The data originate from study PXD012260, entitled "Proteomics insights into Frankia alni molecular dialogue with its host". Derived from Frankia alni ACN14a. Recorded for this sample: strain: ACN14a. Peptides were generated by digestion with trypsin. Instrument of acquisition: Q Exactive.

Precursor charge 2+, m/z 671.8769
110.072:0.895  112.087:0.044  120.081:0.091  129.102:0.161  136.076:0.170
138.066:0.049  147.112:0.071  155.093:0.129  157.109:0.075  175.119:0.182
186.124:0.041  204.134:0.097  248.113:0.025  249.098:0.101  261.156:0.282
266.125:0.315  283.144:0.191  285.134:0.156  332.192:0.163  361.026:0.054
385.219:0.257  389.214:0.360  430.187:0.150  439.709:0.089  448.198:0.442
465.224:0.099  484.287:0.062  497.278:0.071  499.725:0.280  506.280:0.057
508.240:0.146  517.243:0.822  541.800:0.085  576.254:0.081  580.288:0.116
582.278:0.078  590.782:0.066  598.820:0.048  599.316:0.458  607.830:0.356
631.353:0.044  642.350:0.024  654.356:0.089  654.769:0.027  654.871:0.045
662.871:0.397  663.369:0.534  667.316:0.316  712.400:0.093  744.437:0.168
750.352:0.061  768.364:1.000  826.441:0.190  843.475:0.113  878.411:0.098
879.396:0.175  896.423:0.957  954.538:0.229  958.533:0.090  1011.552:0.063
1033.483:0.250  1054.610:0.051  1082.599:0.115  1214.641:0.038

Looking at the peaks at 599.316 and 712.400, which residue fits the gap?
The residue mass of leucine or isoleucine (L/I) is 113.084, which matches the gap of 113.084.

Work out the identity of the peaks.
147.112 y(1)+, 204.134 y(2)+, 261.156 y(3)+, 332.192 y(4)+, 389.214 y(5)+, 631.353 y(7)+, 744.437 y(8)+, 958.533 y(10)+, 385.219 b(3)+, 484.287 b(4)+, 599.316 b(5)+, 712.400 b(6)+, 826.441 b(7)+, 954.538 b(8)+, 1011.552 b(9)+, 506.280 b(9)++, 1082.599 b(10)+, 541.800 b(10)++, 598.820 b(12)++, 129.102 y(1)-H2O+, 186.124 y(2)-H2O+, 497.278 b(9)-H2O++, 662.871 precursor-H2O++, 112.087 immonium R-NH3, 663.369 precursor-H2O++ iso1

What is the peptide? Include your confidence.
RIDVDLNKGAGGK
Probability: 99%
Likely co-fragmented peptide: YFHQTSGSNFR, 2+, precursor 672.31. Ions: 175.119 y(1)+, 448.198 b(3)+, 576.254 b(4)+, 667.316 y(6)+, 768.364 y(7)+, 896.423 y(8)+, 1033.483 y(9)+